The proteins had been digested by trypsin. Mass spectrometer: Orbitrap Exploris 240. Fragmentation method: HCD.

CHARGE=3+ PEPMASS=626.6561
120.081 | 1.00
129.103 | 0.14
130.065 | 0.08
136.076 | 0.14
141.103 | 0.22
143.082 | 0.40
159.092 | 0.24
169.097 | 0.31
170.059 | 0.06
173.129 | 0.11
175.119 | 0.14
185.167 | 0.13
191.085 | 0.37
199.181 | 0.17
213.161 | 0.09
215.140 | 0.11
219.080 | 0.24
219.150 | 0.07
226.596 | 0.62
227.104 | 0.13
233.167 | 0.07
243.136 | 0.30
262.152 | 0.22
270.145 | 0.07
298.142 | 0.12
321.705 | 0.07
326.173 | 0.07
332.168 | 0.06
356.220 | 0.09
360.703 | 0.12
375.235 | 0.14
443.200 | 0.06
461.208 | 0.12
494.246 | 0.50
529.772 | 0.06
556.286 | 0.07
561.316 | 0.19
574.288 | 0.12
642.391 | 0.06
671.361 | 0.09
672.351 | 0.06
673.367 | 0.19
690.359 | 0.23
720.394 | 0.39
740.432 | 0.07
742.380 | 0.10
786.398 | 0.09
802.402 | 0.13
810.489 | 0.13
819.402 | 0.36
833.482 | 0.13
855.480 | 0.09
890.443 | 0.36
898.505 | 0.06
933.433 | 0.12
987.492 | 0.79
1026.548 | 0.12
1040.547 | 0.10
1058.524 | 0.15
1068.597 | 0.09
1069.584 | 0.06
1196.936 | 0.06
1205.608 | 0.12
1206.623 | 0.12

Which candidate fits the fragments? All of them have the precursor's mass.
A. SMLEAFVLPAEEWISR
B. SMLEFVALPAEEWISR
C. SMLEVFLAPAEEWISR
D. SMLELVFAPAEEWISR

The peptide is SMLELVFAPAEEWISR (D).

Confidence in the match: 99%
Interpreted peaks: 120.081 Imm-F, 141.103 int AP-CO, 159.092 Imm-W, 169.097 int AP, 175.119 y1, 185.167 int LV-CO, 191.085 a2, 213.161 int LV, 215.140 int LE-CO, 219.080 b2, 243.136 int LE, 262.152 y2, 298.142 int PAE, 332.168 b3, 356.220 int LEL, 375.235 y3, 443.200 b4-H2O, 461.208 b4, 494.246 y8²⁺, 529.772 y9²⁺, 556.286 b5-H2O, 561.316 y4, 574.288 b5, 672.351 y5-H2O, 673.367 b6, 690.359 y5, 819.402 y6, 890.443 y7, 987.492 y8, 1058.524 y9, 1205.608 y10